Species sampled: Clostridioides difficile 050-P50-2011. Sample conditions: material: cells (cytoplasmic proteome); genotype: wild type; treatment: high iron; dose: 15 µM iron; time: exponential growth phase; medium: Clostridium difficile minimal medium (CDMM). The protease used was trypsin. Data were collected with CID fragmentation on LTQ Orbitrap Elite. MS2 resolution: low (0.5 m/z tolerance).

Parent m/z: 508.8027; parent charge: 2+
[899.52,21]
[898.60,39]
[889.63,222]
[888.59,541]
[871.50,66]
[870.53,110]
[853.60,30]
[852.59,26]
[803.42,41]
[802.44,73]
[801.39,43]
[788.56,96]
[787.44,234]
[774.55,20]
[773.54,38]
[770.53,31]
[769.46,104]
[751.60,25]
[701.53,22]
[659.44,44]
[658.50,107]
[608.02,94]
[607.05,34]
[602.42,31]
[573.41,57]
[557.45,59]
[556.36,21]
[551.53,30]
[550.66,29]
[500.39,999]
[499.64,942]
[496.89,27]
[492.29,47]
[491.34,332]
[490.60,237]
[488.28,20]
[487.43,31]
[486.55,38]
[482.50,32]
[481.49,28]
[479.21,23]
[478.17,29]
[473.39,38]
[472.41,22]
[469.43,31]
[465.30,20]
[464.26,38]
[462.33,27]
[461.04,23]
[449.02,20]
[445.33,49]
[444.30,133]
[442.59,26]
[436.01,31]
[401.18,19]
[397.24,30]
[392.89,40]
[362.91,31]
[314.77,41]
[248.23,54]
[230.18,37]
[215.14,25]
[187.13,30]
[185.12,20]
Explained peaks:
y2 +TK: 248.23
y4 +PV: 444.30
y5 +L: 557.45
y6 +T: 658.50
y7 +E: 787.44
y8 +T: 888.59
b5: 573.41
b7 +PV: 769.46
b8 +T: 870.53
b5-NH3: 556.36
b8-H2O: 852.59
b8-NH3: 853.60
precursor-H2O^2+: 499.64
y4 M+1: 445.33
y6 M+1: 659.44
y7 M+1: 788.56
y8 M+1: 889.63
Rank 1: KTETLPVTK (99%)
Chemical formula: C45H81N11O15; Calculated mass: 1015.5914 Da; Error: -0.5 ppm; Intensity explained: 48%; Cleavages seen: 7 of 8; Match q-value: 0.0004